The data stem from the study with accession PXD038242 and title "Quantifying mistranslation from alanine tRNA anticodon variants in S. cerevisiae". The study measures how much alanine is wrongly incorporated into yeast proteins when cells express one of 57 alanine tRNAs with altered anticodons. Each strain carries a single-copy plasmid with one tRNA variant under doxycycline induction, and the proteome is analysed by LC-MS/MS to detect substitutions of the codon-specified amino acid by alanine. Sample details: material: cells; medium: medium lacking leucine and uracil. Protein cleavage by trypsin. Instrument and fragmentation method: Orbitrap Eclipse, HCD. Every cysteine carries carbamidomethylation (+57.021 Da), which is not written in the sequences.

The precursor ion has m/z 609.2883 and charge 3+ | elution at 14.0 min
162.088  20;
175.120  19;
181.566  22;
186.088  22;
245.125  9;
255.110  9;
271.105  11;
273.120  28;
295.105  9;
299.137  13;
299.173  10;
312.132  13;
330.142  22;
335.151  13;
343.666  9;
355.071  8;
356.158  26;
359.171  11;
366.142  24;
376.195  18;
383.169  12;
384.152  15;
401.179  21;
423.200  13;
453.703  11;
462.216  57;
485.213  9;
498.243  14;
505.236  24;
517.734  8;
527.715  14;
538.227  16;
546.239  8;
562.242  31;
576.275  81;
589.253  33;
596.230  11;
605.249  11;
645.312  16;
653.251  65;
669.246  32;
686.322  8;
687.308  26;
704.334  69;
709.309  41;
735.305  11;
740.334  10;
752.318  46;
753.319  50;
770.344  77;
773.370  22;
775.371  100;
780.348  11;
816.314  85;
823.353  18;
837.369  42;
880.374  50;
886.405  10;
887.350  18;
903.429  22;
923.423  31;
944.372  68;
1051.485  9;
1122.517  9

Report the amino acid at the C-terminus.
Arginine, written R.

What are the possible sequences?
DGIHDTNK[+42.0106]QAQAENSR
Certainty: 99%
Alternative assignments: -

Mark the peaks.
y1 = 175.120, y3 = 376.195, y4 = 505.236, y5 = 576.275, y6 = 704.334, y7 = 775.371, y8 = 903.429, b4 = 423.200, b5 = 538.227, b7 = 753.319, b8 = 923.423, b8 2+ = 462.216, b9 = 1051.485, b10 = 1122.517, y2-NH3 = 245.125, y3-NH3 = 359.171, y6-H2O = 686.322, y6-NH3 = 687.308, y6-H2O 2+ = 343.666, y8-NH3 = 886.405, b7-H2O = 735.305, b8-NH3 2+ = 453.703, b9-NH3 2+ = 517.734

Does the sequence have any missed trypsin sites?
No, none.

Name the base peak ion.
That's y7 at m/z 775.371, in other words the last 7 residues (AQAENSR), charge 1+.

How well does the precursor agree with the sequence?
m/z (calc) = 609.2856; error = +4.4 ppm.